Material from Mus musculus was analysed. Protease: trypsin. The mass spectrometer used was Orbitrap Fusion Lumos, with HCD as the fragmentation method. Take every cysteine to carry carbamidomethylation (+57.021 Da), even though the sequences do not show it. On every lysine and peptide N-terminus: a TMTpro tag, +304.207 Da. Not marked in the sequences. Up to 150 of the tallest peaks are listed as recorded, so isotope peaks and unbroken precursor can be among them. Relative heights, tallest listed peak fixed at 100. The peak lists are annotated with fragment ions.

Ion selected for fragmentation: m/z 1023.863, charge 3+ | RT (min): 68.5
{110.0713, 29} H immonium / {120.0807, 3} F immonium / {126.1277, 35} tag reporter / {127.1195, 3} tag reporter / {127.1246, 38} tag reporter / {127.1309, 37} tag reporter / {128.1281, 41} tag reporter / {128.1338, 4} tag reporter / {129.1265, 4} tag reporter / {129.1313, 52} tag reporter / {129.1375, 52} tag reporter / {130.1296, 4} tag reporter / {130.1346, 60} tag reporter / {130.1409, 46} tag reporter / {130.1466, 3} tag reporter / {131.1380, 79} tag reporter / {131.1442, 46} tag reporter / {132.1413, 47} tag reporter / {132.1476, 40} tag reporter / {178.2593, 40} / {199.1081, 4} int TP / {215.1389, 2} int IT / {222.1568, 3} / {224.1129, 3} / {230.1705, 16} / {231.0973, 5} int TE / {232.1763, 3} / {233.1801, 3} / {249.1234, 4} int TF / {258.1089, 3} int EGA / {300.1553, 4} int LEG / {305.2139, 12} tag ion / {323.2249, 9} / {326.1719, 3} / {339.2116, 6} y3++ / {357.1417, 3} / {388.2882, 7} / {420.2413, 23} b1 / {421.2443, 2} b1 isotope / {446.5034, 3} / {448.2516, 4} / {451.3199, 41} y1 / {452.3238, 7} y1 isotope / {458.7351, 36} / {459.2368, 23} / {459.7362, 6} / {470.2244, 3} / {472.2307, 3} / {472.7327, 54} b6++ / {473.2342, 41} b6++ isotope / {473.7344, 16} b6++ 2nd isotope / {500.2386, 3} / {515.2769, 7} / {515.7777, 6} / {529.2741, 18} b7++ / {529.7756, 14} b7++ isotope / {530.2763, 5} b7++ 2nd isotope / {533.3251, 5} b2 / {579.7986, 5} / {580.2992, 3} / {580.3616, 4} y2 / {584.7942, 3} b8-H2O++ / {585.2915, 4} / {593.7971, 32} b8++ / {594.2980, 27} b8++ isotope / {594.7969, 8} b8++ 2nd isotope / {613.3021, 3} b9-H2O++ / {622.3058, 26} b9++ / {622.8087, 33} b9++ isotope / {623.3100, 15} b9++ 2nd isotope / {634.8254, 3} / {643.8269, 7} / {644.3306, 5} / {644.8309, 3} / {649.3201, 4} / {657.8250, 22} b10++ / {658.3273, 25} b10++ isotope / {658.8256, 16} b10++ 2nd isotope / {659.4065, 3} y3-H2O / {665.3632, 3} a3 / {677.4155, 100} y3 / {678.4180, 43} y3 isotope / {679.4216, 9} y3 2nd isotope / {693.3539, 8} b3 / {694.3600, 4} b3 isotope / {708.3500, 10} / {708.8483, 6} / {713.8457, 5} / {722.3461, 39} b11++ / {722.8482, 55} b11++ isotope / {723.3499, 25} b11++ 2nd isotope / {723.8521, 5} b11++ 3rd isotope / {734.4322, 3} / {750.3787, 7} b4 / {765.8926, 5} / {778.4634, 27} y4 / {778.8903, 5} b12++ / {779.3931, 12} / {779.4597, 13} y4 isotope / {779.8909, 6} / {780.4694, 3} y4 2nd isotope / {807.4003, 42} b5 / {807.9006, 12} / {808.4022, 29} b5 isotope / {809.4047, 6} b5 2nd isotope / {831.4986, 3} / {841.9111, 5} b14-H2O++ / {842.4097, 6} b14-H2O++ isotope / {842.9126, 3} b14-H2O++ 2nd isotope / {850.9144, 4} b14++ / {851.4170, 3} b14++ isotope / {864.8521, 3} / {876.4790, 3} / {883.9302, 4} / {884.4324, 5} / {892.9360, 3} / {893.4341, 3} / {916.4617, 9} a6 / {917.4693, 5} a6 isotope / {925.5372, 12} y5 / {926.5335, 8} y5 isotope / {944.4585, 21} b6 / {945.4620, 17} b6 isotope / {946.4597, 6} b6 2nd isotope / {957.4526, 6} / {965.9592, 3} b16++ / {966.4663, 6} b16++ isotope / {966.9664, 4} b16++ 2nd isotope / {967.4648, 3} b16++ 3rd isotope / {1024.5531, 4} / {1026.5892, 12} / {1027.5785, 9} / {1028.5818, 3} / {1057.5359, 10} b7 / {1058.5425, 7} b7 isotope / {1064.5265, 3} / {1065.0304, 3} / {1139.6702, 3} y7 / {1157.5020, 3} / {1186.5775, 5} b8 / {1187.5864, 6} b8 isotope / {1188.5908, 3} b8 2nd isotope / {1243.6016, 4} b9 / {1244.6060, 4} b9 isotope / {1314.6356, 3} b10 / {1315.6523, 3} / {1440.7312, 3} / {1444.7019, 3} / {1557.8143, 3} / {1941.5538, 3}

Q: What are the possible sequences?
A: DLCGGHLEGAEIGSTEITFTPEK (confidence 99%)

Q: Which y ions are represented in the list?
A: y1, y2, y3, y4, y5 and y7.